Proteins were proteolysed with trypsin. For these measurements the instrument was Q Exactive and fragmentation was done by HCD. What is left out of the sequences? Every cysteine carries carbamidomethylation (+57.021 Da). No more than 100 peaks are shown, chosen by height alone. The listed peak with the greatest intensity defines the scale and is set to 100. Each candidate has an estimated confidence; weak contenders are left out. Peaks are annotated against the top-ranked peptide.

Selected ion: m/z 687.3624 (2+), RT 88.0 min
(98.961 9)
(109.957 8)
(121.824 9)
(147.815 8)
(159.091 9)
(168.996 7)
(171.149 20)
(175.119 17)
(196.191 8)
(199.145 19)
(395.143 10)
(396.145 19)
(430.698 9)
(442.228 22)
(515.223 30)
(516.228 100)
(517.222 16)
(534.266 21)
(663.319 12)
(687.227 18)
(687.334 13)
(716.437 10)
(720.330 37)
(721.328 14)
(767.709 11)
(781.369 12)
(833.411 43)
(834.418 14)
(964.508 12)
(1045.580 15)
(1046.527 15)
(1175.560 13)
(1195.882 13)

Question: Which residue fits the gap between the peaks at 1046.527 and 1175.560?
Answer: gap=129.033; residue=glutamate (E); residue mass=129.043

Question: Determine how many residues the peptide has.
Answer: The peptide is 12 residues long.

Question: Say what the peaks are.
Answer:
  175.119 y1
  534.266 y4
  663.319 y5
  720.330 y6
  833.411 y7
  1046.527 y9
  1175.560 y10
  199.145 b2
  442.228 b4
  171.149 a2
  721.328 y6 iso1
  834.418 y7 iso1

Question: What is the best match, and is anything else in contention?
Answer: VVENVLGEPFDR - secure, 99%

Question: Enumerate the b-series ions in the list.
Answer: b2 and b4.

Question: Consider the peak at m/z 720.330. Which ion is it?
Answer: m/z 720.330 is y6: the last 6 residues (GEPFDR), charge 1+.

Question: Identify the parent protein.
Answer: U3 small nucleolar RNA-associated protein 10 (UTP10, P42945), residues 1755 to 1766.

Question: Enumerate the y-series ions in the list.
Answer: y1, y4, y5, y6, y7, y9 and y10.